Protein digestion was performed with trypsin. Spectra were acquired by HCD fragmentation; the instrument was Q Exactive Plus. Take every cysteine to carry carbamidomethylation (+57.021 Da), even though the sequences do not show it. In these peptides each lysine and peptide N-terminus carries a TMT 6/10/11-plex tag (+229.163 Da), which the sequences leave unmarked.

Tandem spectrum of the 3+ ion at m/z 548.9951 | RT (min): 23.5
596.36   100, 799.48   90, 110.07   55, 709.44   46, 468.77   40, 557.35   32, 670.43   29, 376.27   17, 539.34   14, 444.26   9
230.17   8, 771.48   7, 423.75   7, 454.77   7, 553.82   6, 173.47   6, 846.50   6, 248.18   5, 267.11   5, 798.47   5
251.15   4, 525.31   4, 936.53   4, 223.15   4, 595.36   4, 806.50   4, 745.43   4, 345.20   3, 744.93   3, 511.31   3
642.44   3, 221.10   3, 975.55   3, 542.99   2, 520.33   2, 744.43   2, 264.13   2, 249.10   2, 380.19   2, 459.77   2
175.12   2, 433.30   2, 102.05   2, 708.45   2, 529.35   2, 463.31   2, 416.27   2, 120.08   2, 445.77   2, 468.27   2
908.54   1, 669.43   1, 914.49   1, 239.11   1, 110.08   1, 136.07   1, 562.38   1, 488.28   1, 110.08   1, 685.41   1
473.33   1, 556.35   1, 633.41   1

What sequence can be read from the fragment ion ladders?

The precursor ion (m/z 548.9951, charge 3+) has a neutral mass of 1643.963 Da.

y ladder, read from the C-terminal end, beginning with water plus a proton (19.018):
y1 376.27: +357.25 = K(+229.16)
y2 539.34: +163.07 = Y
y3 596.36: +57.02 = G
y4 709.44: +113.08 = L/I
y5 846.50: +137.06 = H
y6 975.55: +129.05 = E
Remainder from the last y ion to MH+: 669.42 = an unassigned stretch

b ladder, read from the N-terminal end, beginning with a proton (1.007):
b1 345.20: +344.19 = D with the terminal +229.16
b2 444.26: +99.06 = V
b3 557.35: +113.09 = L/I
b4 670.43: +113.08 = L/I
b5 799.48: +129.05 = E
b6 936.53: +137.05 = H

Peptide match DVLIEHLGYK; calc. mass 1643.965 Da. Note that the steps do not separate L from I.

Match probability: 0.99
Peak assignments: {"596.36": "y3", "799.48": "b5", "110.07": "imm. H", "709.44": "y4", "468.77": "b6++", "557.35": "b3", "670.43": "b4", "376.27": "y1", "539.34": "y2", "444.26": "b2", "230.17": "intact tag", "771.48": "a5", "423.75": "y5++", "553.82": "b8++", "846.50": "y5", "267.11": "internal-EH", "251.15": "internal-HL", "525.31": "b7++", "936.53": "b6", "223.15": "internal-HL-CO", "345.20": "b1", "642.44": "a4", "975.55": "y6", "542.99": "parent-H2O+++", "249.10": "internal-EH-H2O", "380.19": "internal-IEH", "459.77": "b6-H2O++", "102.05": "imm. E", "529.35": "a3", "416.27": "a2", "908.54": "a6", "239.11": "internal-EH-CO", "136.07": "imm. Y", "488.28": "y6++"}